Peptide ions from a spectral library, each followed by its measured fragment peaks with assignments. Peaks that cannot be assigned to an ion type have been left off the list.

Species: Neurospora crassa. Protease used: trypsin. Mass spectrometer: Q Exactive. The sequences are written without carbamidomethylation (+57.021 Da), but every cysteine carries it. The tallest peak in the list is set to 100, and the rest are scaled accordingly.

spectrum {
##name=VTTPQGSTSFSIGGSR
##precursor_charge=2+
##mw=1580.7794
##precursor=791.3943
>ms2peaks
120.08   7% (immonium F)
158.09   16% (y1-17)
173.13   6% (a2)
175.12   100% (y1)
183.11   27% (b2-18)
228.13   16% (internal IGG)
283.14   14% (internal PQG)
284.16   36% (b3-18)
376.19   24% (y4)
576.31   15% (y6)
583.28   17% (y12-18^2+)
632.30   23% (y13-17^2+)
640.82   36% (y13^2+)
682.34   6% (y14-18^2+)
723.38   17% (y7)
810.41   23% (y8)
911.46   25% (y9)
998.49   23% (y10)
1055.51   80% (y11)
1166.54   18% (y12-17)
1183.57   21% (y12)
1280.62   30% (y13)
}
Confidence: 0.99

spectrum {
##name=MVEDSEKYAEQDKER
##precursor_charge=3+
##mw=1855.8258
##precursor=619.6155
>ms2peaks
102.06   7% (immonium E)
104.05   38% (immonium M)
136.08   7% (immonium Y)
175.12   17% (y1)
199.07   7% (internal SE-18)
201.12   5% (internal VE-28)
203.12   100% (a2)
217.08   5% (internal SE)
227.07   4% (internal ED-18)
229.12   4% (internal VE)
231.12   16% (b2)
245.08   2% (internal ED)
304.16   5% (y2)
314.10   5% (internal EDS-18)
332.11   4% (internal EDS)
393.69   2% (y6-18^2+)
432.26   24% (y3)
547.28   11% (y4)
583.79   15% (y9^2+)
675.34   11% (y5)
691.83   10% (y11^2+)
749.34   8% (y12^2+)
786.36   2% (y6-18)
787.35   2% (y6-17)
804.39   14% (y6)
804.86   9% (y13-18^2+)
805.36   12% (y13-18^2+ M+1)
813.86   17% (y13^2+)
858.40   2% (y7-17)
875.42   39% (y7)
1038.48   44% (y8)
}
Confidence: 0.99